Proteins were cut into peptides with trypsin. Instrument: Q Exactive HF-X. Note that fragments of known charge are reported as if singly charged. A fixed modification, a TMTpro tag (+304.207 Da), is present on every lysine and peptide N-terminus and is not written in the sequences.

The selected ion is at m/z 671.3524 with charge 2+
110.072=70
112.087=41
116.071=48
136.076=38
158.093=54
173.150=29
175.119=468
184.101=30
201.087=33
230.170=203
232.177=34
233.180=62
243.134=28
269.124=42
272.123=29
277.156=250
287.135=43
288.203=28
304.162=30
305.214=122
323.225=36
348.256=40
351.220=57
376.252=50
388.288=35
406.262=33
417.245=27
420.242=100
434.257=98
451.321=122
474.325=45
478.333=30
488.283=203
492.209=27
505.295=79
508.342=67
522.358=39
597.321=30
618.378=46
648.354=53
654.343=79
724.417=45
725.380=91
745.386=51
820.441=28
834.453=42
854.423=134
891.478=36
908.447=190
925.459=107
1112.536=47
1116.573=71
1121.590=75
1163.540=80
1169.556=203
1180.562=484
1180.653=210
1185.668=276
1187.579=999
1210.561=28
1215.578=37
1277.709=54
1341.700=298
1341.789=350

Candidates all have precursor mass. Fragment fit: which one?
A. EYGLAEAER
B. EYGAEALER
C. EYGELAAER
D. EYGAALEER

B.

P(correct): 99%
Peaks accounted for: 175.12 [y1], 1341.70 [precursor], 488.28 [y4], 908.45 [y8], 854.42 [b5], 305.21 [tag ion], 925.46 [b6], 434.26 [b1], 725.38 [b4], 654.34 [b3], 158.09 [y1-NH3], 745.39 [y7], 287.14 [y2-NH3], 112.09 [imm. R-NH3], 136.08 [imm. Y], 406.26 [a1], 597.32 [b2], 304.16 [y2], 272.12 [AEA internal], 417.25 [y3]